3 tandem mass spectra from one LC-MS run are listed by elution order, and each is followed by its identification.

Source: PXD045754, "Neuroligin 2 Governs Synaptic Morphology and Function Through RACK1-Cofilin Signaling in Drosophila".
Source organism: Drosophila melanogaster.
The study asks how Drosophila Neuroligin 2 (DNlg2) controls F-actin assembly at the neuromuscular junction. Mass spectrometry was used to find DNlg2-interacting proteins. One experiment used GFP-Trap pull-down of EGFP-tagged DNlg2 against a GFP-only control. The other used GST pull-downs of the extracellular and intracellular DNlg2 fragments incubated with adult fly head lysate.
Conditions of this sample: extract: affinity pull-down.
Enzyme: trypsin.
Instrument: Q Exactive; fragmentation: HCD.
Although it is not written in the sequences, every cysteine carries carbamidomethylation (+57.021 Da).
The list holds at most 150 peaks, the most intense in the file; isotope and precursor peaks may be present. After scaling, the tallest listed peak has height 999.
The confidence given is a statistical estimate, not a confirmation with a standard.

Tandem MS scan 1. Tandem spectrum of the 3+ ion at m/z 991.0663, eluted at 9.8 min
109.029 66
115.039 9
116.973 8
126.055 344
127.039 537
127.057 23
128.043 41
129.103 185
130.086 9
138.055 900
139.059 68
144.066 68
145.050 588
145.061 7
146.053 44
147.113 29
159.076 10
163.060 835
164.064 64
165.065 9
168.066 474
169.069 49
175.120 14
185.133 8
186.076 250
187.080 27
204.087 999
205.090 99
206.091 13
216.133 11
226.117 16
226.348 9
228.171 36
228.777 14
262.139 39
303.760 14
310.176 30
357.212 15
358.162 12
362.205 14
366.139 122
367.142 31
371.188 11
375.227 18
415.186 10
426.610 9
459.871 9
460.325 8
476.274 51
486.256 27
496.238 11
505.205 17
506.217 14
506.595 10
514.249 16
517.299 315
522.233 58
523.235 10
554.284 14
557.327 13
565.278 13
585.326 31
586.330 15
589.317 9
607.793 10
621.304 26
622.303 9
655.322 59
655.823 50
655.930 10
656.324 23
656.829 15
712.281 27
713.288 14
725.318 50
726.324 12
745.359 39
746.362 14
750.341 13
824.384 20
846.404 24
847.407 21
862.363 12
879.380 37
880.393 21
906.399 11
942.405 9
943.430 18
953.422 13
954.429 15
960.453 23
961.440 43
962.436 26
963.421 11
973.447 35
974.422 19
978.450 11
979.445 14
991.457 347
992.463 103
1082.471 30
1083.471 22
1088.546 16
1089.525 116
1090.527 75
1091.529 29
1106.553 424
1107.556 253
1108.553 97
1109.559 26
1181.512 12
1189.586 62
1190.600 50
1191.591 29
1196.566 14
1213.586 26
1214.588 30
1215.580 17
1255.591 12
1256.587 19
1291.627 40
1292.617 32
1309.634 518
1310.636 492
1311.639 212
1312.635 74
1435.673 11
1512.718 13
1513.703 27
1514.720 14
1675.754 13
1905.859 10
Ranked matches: {"VKEEVCTN(HexNAc2Hex9)K": "highly likely, 90%"}
Mods: an N-glycan of composition HexNAc2Hex9 on N8 | From protein: RE12410p (Dmel\CG10911, Q7JW48) | Precursor neutral mass: 2970.177 Da
Annotated peaks:
y_1: 147.113
y_3: 362.205
y_4: 522.233
y_5: 621.304
y_6: 750.341
y_7: 879.380
b_2: 228.171
b_3: 357.212
b_4: 486.256
b_5: 585.326
b_6: 745.359
b_7: 846.404
b_8: 960.453
y_1-H2O: 129.103
y_4-NH3: 505.205
y_7-NH3: 862.363
b_7-NH3++: 415.186
b_8-NH3: 943.430
a_5: 557.327
oxonium HexNAc fragment: 138.055
oxonium HexNAc fragment: 144.066
oxonium HexNAc-2H2O: 168.066
oxonium HexNAc-H2O: 186.076
oxonium HexNAc: 204.087
oxonium HexHexNAc: 366.139
Y1++: 655.322
Y0: 1106.553
Y1: 1309.634
Y2: 1512.718
int(EEV): 358.162
oxonium HexNAc fragment 13C: 139.059
oxonium HexNAc-2H2O 13C: 169.069
oxonium HexNAc-H2O 13C: 187.080
oxonium HexNAc 13C: 205.090
oxonium HexNAc 13C2: 206.091
oxonium HexHexNAc 13C: 367.142
y_4 13C: 523.235
b_5 13C: 586.330
y_5 13C: 622.303
Y1++ 13C: 655.823
Y1++ 13C2: 656.324
Y1++ 13C3: 656.829
b_6 13C: 746.362
b_7 13C: 847.407
Y0 13C: 1107.556
Y0 13C2: 1108.553
Y0 13C3: 1109.559
Y1 13C: 1310.636
Y1 13C2: 1311.639
Y1 13C3: 1312.635

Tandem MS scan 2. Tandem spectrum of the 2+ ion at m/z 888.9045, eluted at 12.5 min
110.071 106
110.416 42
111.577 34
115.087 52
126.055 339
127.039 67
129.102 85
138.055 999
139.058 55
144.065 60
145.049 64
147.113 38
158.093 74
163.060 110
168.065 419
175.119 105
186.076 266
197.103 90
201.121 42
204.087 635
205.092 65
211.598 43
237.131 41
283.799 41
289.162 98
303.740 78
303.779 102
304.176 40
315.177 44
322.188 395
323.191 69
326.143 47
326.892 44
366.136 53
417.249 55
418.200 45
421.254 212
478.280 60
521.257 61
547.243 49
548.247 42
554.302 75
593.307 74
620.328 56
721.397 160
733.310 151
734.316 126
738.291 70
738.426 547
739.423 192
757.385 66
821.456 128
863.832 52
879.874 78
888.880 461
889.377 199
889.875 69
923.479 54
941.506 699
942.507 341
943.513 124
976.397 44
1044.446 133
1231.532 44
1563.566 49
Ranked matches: {"AIHVGNK plus an N-glycan near 1038 Da; its composition is open": "highly likely, 90%"}
Precursor neutral mass: 1775.794 Da
Annotated peaks:
y_1: 147.113
y_4: 417.249
y_5: 554.302
b_3: 322.188
b_4: 421.254
b_5: 478.280
y_1-H2O: 129.102
b_3-H2O: 304.176
oxonium HexNAc fragment: 138.055
oxonium HexNAc fragment: 144.065
oxonium HexNAc-2H2O: 168.065
oxonium HexNAc-H2O: 186.076
oxonium HexNAc: 204.087
oxonium HexHexNAc: 366.136
Y0: 738.426
Y1: 941.506
imm. H: 110.071
oxonium HexNAc fragment 13C: 139.058
oxonium HexNAc 13C: 205.092
b_3 13C: 323.191
Y0 13C: 739.423
Y1 13C: 942.507
Y1 13C2: 943.513

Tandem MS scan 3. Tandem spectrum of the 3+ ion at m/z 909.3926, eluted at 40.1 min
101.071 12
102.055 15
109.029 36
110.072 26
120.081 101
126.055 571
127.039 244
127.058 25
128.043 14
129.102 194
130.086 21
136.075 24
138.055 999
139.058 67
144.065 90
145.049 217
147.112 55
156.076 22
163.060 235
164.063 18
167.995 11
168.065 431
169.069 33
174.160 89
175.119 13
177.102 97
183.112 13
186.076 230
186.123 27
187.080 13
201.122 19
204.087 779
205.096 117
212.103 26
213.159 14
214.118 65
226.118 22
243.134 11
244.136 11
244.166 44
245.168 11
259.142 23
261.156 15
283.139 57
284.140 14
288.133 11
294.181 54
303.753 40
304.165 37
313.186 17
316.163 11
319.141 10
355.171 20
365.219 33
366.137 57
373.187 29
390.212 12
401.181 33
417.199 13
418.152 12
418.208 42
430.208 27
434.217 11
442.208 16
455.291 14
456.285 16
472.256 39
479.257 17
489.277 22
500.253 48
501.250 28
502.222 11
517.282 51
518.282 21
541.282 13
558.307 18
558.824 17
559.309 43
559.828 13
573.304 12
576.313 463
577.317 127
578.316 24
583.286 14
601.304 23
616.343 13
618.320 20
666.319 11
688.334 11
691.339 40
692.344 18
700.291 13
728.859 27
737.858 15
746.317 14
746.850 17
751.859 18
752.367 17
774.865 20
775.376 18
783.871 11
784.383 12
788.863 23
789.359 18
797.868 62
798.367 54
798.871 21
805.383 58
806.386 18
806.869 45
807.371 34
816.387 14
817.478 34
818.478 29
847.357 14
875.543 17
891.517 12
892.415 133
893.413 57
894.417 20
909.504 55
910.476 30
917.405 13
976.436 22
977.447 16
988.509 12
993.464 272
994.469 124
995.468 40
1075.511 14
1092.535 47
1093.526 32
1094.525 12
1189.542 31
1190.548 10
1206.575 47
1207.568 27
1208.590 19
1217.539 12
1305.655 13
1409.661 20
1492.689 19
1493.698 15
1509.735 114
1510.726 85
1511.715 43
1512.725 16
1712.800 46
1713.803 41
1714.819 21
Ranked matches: {"GFVN(HexNAc2Hex5)VTSNDPNAFK": "highly likely, 90%"}
Mods: an N-glycan of composition HexNAc2Hex5 on N4 | From protein: 26-29kD-proteinase (CtsK1, Q9V3U6) | Precursor neutral mass: 2725.156 Da
Annotated peaks:
y_1: 147.112
y_2: 294.181
y_3: 365.219
y_3++: 183.112
y_4: 479.257
y_5: 576.313
y_6: 691.339
y_7: 805.383
y_8: 892.415
y_9: 993.464
y_10: 1092.535
y_11: 1206.575
b_2: 205.096
b_3: 304.165
b_4: 418.208
b_6: 618.320
y_1-H2O: 129.102
y_1-NH3: 130.086
y_9-NH3: 976.436
y_10-NH3: 1075.511
y_11-NH3: 1189.542
b_4-NH3: 401.181
b_5-NH3: 500.253
b_9-NH3: 917.405
a_2: 177.102
a_4: 390.212
oxonium HexNAc fragment: 138.055
oxonium HexNAc fragment: 144.065
oxonium HexNAc-2H2O: 168.065
oxonium HexNAc-H2O: 186.076
oxonium HexNAc: 204.087
oxonium HexHexNAc: 366.137
Y0: 1509.735
Y1: 1712.800
int(VN-CO): 186.123
int(VT): 201.122
int(PN): 212.103
int(VN): 214.118
int(PNA): 283.139
int(VNV): 313.186
int(PNAF): 430.208
imm. F: 120.081
oxonium HexNAc fragment 13C: 139.058
oxonium HexNAc-2H2O 13C: 169.069
oxonium HexNAc-H2O 13C: 187.080
int(PNA) 13C: 284.140
y_5 13C: 577.317
y_5 13C2: 578.316
y_6 13C: 692.344
y_7 13C: 806.386
y_8 13C: 893.413
y_8 13C2: 894.417
y_9-NH3 13C: 977.447
y_9 13C: 994.469
y_9 13C2: 995.468
y_11-NH3 13C: 1190.548
y_11 13C: 1207.568
Y0 13C: 1510.726
Y1 13C: 1713.803
Y1 13C2: 1714.819